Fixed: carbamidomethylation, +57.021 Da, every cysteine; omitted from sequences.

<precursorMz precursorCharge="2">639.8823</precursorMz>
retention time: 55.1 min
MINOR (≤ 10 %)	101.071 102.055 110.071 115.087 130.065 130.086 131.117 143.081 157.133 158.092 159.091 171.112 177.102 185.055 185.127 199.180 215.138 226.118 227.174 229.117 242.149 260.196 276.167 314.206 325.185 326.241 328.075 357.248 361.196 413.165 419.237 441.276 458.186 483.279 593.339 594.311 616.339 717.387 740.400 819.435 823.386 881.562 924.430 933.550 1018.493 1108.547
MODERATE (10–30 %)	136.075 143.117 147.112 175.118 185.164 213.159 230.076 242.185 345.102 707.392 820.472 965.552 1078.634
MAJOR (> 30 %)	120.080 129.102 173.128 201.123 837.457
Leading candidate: SILKPFGFLTR, probability 0.99
Explained intensity: 36%
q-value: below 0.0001
Organism: Phaeodactylum tricornutum
Matched peaks: 120.080 -> F immonium; 158.092 -> y1-NH3; 173.128 -> a2; 175.118 -> y1; 201.123 -> b2; 276.167 -> y2; 314.206 -> b3; 419.237 -> y7++; 483.279 -> y8++; 593.339 -> y5; 740.400 -> y6; 837.457 -> y7; 965.552 -> y8; 1078.634 -> y9

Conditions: Sample source (organism): Phaeodactylum tricornutum. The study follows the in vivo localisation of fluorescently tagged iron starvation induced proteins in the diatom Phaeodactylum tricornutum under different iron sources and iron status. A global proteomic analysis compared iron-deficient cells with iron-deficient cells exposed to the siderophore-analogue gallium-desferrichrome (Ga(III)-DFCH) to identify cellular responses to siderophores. Sample conditions: material: cells. The protein sample was treated with trypsin for digestion. Analysis was carried out on Q Exactive Plus.